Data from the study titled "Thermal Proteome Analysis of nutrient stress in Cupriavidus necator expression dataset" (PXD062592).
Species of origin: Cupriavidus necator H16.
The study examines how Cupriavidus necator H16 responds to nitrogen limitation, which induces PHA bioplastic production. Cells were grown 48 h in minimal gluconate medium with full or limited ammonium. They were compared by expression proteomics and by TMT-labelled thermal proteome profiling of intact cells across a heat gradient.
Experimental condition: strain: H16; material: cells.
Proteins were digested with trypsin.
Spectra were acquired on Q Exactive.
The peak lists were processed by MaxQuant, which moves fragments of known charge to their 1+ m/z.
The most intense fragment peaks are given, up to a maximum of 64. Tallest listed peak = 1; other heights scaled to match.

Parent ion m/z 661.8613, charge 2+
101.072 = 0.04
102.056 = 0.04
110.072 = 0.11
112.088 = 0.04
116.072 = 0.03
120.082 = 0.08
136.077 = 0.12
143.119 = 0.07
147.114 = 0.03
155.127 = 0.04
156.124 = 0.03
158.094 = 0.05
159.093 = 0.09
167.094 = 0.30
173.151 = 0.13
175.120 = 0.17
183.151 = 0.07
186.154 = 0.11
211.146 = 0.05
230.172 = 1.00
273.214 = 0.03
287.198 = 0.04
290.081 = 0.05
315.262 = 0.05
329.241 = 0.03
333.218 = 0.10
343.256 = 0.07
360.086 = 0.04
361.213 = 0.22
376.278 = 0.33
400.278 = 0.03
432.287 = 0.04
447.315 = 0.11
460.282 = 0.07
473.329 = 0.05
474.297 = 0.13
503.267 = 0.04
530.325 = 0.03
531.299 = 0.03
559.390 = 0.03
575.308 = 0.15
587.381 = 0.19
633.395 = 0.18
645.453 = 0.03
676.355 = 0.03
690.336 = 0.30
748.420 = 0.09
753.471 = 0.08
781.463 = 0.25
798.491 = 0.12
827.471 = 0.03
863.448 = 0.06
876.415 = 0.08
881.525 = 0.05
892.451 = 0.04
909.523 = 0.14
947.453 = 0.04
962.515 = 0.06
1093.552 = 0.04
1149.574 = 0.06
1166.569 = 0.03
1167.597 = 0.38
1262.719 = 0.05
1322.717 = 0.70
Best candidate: (tmt)-MVDDWAK(tmt) [firm, 99%]
Modifications: a TMT 6/10/11-plex tag on the N-terminus and a TMT 6/10/11-plex tag on K7
Theoretical neutral mass: 1321.7106 Da
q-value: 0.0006
Source protein: C4-dicarboxylate ABC transporter substrate-binding protein (H16_A1508, Q0KBI1)
Organism: Cupriavidus necator
Measured neutral mass: 1321.708 Da
Termini: one end was not made by the enzyme
Order not fixed by the main ion series: none
Explained peaks:
mz,ion
376.278,y1 +K(tmt)
447.315,y2 +A
633.395,y3 +W
748.420,y4 +D
863.448,y5 +D
962.515,y6 +V
361.213,b1 +(tmt)-M
460.282,b2 +V
575.308,b3 +D
690.336,b4 +D
876.415,b5 +W
947.453,b6 +A
333.218,a1
432.287,a2
1322.717,prec
159.093,imm. W
230.172,whole tag